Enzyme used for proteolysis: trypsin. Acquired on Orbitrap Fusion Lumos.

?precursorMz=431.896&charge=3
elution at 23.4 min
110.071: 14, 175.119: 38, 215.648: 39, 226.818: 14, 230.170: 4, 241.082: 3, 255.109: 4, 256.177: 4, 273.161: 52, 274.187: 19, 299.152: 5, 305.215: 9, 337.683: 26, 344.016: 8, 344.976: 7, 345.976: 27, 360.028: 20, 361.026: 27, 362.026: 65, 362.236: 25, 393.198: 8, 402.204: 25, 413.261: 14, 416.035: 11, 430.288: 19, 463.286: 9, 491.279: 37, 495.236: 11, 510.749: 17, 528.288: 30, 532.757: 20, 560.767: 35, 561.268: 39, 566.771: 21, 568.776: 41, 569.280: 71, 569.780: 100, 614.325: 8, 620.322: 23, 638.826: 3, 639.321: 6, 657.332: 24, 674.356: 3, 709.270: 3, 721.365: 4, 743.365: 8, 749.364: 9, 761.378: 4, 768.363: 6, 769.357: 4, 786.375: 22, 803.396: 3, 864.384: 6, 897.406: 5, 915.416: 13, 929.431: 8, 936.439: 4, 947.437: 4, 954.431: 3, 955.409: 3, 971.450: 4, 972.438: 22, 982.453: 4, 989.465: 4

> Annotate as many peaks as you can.
175.119 (y1 +R) | 274.187 (y2 +V) | 430.288 (y3 +R) | 215.648 (y3++) | 273.161 (y4++ +D) | 674.356 (y5 +E) | 337.683 (y5++) | 803.396 (y6 +E) | 402.204 (y6++) | 362.236 (b1 +(tmtpro)-G) | 491.279 (b2 +E) | 620.322 (b3 +E) | 749.364 (b4 +E) | 864.384 (b5 +D) | 510.749 (b6++ +R) | 256.177 (y2-H2O) | 413.261 (y3-NH3) | 528.288 (y4-NH3) | 657.332 (y5-NH3) | 786.375 (y6-NH3) | 393.198 (y6-H2O++) | 915.416 (y7-NH3) | 463.286 (a2) | 721.365 (a4) | 305.215 (whole tag)

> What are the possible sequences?
1) (tmtpro)-GEEEDRVR (confidence 99%)

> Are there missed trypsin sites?
Total missed: 1 (after R6).

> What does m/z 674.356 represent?
Peak at m/z 674.356, assigned y5: the last 5 residues (EDRVR), charge 1+.

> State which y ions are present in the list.
y1, y2, y3, y4, y5 and y6.